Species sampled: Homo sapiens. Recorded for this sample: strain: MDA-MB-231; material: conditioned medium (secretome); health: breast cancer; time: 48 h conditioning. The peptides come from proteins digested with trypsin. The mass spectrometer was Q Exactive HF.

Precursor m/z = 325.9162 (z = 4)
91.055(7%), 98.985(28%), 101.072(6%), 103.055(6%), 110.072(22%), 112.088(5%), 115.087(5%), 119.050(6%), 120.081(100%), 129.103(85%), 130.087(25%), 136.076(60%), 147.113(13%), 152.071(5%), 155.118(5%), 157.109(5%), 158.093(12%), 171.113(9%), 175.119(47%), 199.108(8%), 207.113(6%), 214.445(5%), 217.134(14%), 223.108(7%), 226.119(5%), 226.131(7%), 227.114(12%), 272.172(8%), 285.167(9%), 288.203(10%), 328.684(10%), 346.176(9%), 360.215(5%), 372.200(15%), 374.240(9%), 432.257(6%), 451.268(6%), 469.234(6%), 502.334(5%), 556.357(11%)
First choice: TPFPDSSTHRR (0.99)
Modifications: none
Molecular formula: C55H85N19O18
Share of listed intensity explained: 42%
Backbone bonds with an ion: 6 of 10
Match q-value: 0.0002
Protein match: Plasminogen activator inhibitor 1 (SERPINE1, P05121)
Location: 200-210
Observed mass: 1299.636 Da
Order taken from the database: T1-P2, P4-D5, T8-R10
Peak labels:
110.07	immonium H
112.09	immonium R-NH3
120.08	immonium F
157.11	y1-H2O
158.09	y1-NH3
171.11	a2
175.12	y1
199.11	b2
226.13	y3-NH3^2
285.17	y4^2
328.68	y5^2
346.18	b3
372.20	y6^2
469.23	y8-H2O^2